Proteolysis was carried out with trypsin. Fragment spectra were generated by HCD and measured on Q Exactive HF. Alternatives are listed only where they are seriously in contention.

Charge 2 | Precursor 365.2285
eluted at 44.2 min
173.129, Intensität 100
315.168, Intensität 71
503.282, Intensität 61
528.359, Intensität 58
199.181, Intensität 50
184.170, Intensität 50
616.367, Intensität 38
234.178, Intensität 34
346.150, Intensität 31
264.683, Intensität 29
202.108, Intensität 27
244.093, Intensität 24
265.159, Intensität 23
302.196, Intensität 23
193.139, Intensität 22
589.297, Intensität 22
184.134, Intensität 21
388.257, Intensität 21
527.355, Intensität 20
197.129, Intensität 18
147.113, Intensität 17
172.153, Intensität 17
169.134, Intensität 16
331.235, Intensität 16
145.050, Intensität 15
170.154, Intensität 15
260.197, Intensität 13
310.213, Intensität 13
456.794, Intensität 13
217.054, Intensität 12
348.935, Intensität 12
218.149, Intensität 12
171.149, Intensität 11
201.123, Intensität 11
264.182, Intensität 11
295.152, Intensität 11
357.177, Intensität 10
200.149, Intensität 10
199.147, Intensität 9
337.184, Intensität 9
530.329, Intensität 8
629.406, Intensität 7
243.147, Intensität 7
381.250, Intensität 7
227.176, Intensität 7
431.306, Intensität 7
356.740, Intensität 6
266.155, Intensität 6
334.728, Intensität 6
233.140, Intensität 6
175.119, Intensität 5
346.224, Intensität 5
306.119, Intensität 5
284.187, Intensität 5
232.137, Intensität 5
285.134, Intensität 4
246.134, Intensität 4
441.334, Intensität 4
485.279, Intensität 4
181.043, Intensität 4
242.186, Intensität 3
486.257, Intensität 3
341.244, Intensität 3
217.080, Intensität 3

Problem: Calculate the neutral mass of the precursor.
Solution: It comes to 728.442 Da, via (m/z − 1.00728) × 2.

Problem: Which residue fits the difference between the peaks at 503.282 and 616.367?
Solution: The step is 113.085; leucine or isoleucine (L/I) has residue mass 113.084 and matches it.

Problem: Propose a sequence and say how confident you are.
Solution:
1. LLDGALK (0.99)

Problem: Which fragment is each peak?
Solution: 147.11 -> y1; 199.18 -> a2; 227.18 -> b2; 242.19 -> y2-18; 244.09 -> internal DGA; 260.20 -> y2; 331.24 -> y3; 357.18 -> internal LDGA; 388.26 -> y4; 486.26 -> y5-17; 503.28 -> y5; 616.37 -> y6